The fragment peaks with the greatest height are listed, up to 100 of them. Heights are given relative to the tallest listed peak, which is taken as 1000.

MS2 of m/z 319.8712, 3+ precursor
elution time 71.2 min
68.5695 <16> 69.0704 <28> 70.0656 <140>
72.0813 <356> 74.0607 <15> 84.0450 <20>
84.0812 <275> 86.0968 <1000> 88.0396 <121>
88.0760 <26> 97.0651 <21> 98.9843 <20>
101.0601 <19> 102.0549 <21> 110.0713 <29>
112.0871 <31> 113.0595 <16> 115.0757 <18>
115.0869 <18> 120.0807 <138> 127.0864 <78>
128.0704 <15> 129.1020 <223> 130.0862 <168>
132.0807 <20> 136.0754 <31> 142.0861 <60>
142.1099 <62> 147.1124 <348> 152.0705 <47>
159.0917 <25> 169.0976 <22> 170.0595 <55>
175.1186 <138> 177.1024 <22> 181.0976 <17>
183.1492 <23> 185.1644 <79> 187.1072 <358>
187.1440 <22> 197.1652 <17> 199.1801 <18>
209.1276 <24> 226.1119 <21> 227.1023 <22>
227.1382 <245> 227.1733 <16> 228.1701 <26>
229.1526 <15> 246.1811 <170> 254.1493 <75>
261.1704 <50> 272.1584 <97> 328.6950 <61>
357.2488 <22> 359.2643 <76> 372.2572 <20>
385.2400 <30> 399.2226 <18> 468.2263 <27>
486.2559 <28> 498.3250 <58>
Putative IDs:
#1 KLDELLVK (90%)
Chemical formula: C44H80N10O13 | Monoisotopic mass: 956.5906 Da | Error: +1.2 ppm | Share of listed intensity explained: 55% | Backbone bonds with an ion: 4 of 7 | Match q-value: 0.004 | Source protein: Chromatin-remodeling ATPase INO80 (INO80, P53115) | Residues: 1303-1310 | Precursor neutral mass: 956.592 Da
Peak labels:
mz,ion
72.08,immonium V
74.06,y1++
84.05,immonium E-H2O
84.08,immonium K-NH3
86.10,immonium L/I
88.04,immonium D
102.05,immonium E
129.10,y1-H2O+
130.09,y1-NH3+
147.11,y1+
199.18,internal LL-CO
227.17,internal LL
228.17,y2-H2O+
229.15,y2-NH3+
246.18,y2+
359.26,y3+
486.26,b4+

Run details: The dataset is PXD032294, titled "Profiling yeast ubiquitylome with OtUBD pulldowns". Sample origin: Saccharomyces cerevisiae. The sample: material: whole cell lysate, affinity pulldown eluate; medium: YPD; time: mid-exponential phase. Cleaved with trypsin. MS used: Q Exactive.